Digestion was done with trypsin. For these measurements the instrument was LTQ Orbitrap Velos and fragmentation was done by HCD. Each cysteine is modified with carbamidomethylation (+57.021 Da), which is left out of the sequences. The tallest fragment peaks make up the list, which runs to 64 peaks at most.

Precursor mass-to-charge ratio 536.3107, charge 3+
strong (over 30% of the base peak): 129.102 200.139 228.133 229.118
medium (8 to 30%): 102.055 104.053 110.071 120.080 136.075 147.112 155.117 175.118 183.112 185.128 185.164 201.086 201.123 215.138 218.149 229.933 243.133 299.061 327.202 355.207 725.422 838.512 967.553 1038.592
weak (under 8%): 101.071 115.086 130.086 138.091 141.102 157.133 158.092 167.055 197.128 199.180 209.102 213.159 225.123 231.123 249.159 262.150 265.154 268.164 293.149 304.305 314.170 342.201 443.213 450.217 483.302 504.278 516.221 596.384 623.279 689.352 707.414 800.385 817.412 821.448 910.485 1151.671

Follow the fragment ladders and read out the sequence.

The precursor at m/z 536.3107, charge 3+, has a neutral mass of 1605.910 Da.

y ladder from the C-terminus, baseline water + proton = 19.018:
y1 147.112: +128.094 = K
y2 218.149: +71.037 = A
y3 355.207: +137.058 = H
y4 483.302: +128.095 = K
y5 596.384: +113.082 = L/I
y6 725.422: +129.038 = E
y7 838.512: +113.090 = L/I
y8 967.553: +129.041 = E
y9 1038.592: +71.039 = A
y10 1151.671: +113.079 = L/I
Gap between the last y ion and the whole peptide (MH+): 455.25 = a gap (residues unknown)

Reading from the N-terminal end, the b series starts at a proton (1.007):
b2 228.133: +227.126 = a gap consistent with A + R, or L/I + N, or Q + V
b3 327.202: +99.069 = V

From b 327.202, y 1151.671 and the neutral mass: 129.05 = E

Result: [227.126]VELAELELKHAK, incomplete where a mass is shown. Mass does not tell L from I, so L stands for either.

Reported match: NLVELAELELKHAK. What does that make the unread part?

NL weighs 227.127, for the gap of 227.126.
Peptide mass: 1605.909 Da (calculated).

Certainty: 0.99
Peak identities: 102.055 -> Imm-E, 110.071 -> Imm-H, 129.102 -> y1-H2O, 130.086 -> y1-NH3, 147.112 -> y1, 157.133 -> internal LA-CO, 185.128 -> internal LA, 185.164 -> internal LV-CO, 200.139 -> a2, 201.086 -> internal AE, 201.123 -> y2-NH3, 209.102 -> internal HA, 213.159 -> internal LV, 215.138 -> internal EL-CO, 218.149 -> y2, 225.123 -> internal EL-H2O, 228.133 -> b2, 229.118 -> internal VE, 243.133 -> internal EL, 314.170 -> internal ELA, 327.202 -> b3, 342.201 -> internal LVE, 355.207 -> y3, 443.213 -> internal ELAE, 483.302 -> y4, 596.384 -> y5, 707.414 -> y6-H2O, 725.422 -> y6, 838.512 -> y7, 967.553 -> y8, 1038.592 -> y9, 1151.671 -> y10